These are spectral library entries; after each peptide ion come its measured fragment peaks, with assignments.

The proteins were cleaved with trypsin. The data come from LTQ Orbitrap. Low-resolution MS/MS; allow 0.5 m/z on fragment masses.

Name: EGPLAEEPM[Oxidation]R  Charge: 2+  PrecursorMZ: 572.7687
-----
677.29   999 y5
748.45   660 y6
548.30   564 y4
450.24   496 b5-18
419.25   487 y3
379.01   335
351.16   319
678.36   297 y5 M+1
479.85   282 y8^2
563.16   272
749.45   269 y6 M+1
562.37   230
565.11   215
564.12   186
549.39   156 y4 M+1
695.57   135
708.12   127
451.20   126 b5-18 M+1
468.24   123 b5
1018.68   112
555.44   102
539.76   100
420.32   98 y3 M+1
550.30   89
389.27   86
554.55   85
480.69   81
750.38   79
352.24   78
758.33   73
687.73   71
726.32   70 b7
745.56   68
679.30   64
556.52   63
380.11   61
553.74   61
540.70   59
561.00   58
553.11   58
397.18   57 b4
579.26   54 b6-18
538.82   50
597.16   49
867.49   48
551.23   48
422.16   46
244.27   46
741.50   45
369.30   45 a4
449.63   45
421.47   45
503.89   43
709.27   43
728.59   42
343.24   42
544.40   40
508.27   39 y9^2
457.05   38
507.21   37
469.25   37 b5 M+1
730.50   36
481.56   36
532.39   34
-----
ID confidence: 99%

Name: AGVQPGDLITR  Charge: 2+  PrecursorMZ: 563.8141
-----
771.34   999 y7
772.33   359 y7 M+1
356.03   208 b4
441.42   165 y8-18^2
450.29   157 y8^2
555.00   120 precursor-18^2
553.93   115
553.18   113
227.94   104 b3
773.40   61
276.03   51 y2
899.38   42 y8
502.26   39 y4
357.04   30 b4 M+1
499.65   30 y9^2
674.37   28 y6
851.15   28 b9
182.96   25
555.81   24
389.28   23 y3
245.02   23
900.38   16 y8 M+1
752.10   16
952.33   16
328.12   15
625.19   14 b7
451.38   14
607.00   13
738.13   13
662.24   13
442.30   12
285.07   12
229.09   11
453.23   11
503.35   10 y4 M+1
462.32   10
552.21   10
-----
ID confidence: 99%

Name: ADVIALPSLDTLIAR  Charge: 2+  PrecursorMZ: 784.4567
-----
985.47   999 y9
583.17   574 b6
986.44   324 y9 M+1
1098.47   144 y10
584.19   113 b6 M+1
470.13   99 b5
1169.58   96 y11
774.33   72
1099.57   63 y10 M+1
775.19   61
466.25   58
565.00   57
1322.32   54
766.49   52
688.30   51 y6
1209.18   48
1170.67   43 y11 M+1
908.64   43
771.50   41
880.34   39 b9
967.06   39
765.59   37
902.60   36
776.02   33
555.10   32
399.21   32 b4
876.87   28
773.50   27
772.56   26
359.24   26
888.42   25 y8
968.59   24
929.70   24
1393.36   23
987.53   23
538.23   23
959.13   22
767.45   22
511.99   21
770.63   21
762.22   21
745.69   21
356.94   20
768.46   20
901.65   20
711.36   20
917.37   20
758.07   20
855.93   19
246.08   19
465.61   19
1210.31   19
879.23   18
715.42   18
689.34   18 y6 M+1
763.54   18
452.14   17 b5-18
982.03   17
1323.36   17
910.49   17
1015.94   17
1087.61   17
696.54   17
938.45   17
-----
ID confidence: 99%

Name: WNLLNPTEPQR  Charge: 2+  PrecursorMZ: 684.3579
-----
727.20   999 y6
400.16   704 y3
841.21   662 y7
667.02   444
641.18   400 b5
728.23   348 y6 M+1
675.97   324
811.54   294
968.22   285 b8
675.13   280 precursor-18^2
842.29   260 y7 M+1
761.08   236
624.21   222 b5-17
413.98   180 b3
951.19   179 b8-17
954.49   175 y8
527.14   159 b4
529.15   150 y4
667.98   148
1067.43   148 y9
300.91   132 b2
969.29   130 b8 M+1
401.18   117 y3 M+1
665.99   113
952.12   106 b8-17 M+1
642.27   102 b5 M+1
955.34   98 y8 M+1
812.55   91
626.25   85
673.81   82
713.23   78
925.04   76
607.18   73
953.81   72
625.21   72 b5-17 M+1
950.20   69 b8-18
528.09   69 b4 M+1
658.58   69
534.23   68 y9^2
706.21   67
1068.47   66 y9 M+1
729.49   66
934.33   65
839.33   64 b7
499.00   64
284.10   62 b2-17
306.16   61
762.50   56
549.17   55
649.38   54
761.81   52
843.35   51
670.78   51
478.15   51
673.09   50
620.51   49
511.10   49 y4-18
665.08   48
341.05   48
657.85   48
650.00   46
630.18   45 y5
933.20   45
806.26   44
-----
ID confidence: 99%

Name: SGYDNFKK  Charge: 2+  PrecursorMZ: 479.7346
-----
471.39   999
407.65   840 y6^2
470.62   795 precursor-18^2
651.27   568 y5
536.22   557 y4
408.32   483
436.15   473 y7^2
814.28   346 y6
423.08   340 b4
652.21   222 y5 M+1
628.15   220
436.85   201
667.09   190 b6-17
830.31   178
462.37   176
537.20   170
812.26   170 b7
684.10   148 b6
634.43   131
422.32   112 y3
650.62   112
668.07   110
815.32   109 y6 M+1
469.71   109
398.89   105
333.17   103
666.36   99
633.35   95
147.00   94 y1
610.48   93
308.10   93 b3
424.13   90 b4 M+1
685.20   83 b6 M+1
638.95   83
461.55   80
519.39   75
520.09   71 b5-17
452.82   71
813.27   69 b7 M+1
472.29   67
649.13   66
262.98   66
275.07   66 y2
653.28   66
473.27   65
467.45   63
444.04   62
279.00   60
831.32   55
135.89   54 immonium Y
468.34   52
796.22   51
583.37   50
538.22   48
399.95   47
175.01   44
446.45   43
871.18   42
390.15   42
464.54   41
414.90   40
686.19   40
696.44   40
518.34   39
-----
ID confidence: 99%

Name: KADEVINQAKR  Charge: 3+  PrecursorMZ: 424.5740
-----
418.95   999 precursor-18^3
572.26   861 y10^2
572.96   750
536.97   518 y9^2
413.36   348
616.36   175 y5
479.29   142 y8^2
308.83   138 y5^2
414.61   123 y7^2
537.96   117
374.28   111 y3
543.14   107 b5
526.14   97
599.32   96 y5-17
479.96   83
415.44   82
502.32   79 y4
407.82   74
565.39   73
656.34   73 b6
365.26   72 y6^2
527.24   59
291.30   59
300.33   59
285.08   57
563.67   55
617.40   52 y5 M+1
639.29   52
303.08   49
528.38   45
128.92   44
729.38   41 y6
315.14   41 b3
564.48   37
183.09   36 b2-17
356.83   35
175.09   34 y1
470.92   33
298.17   32 b3-17
242.83   31
577.48   31
503.35   30 y4 M+1
657.38   29 b6 M+1
600.32   29 y5-17 M+1
544.21   28 b5 M+1
573.91   27
406.99   27
416.25   27
525.52   26
404.23   24
470.18   24
385.71   20
375.27   19 y3 M+1
444.11   19
640.27   19
730.43   18 y6 M+1
244.93   18
408.89   17
417.19   17
485.17   16
376.50   16
419.90   16
366.16   16
583.48   16
-----
ID confidence: 99%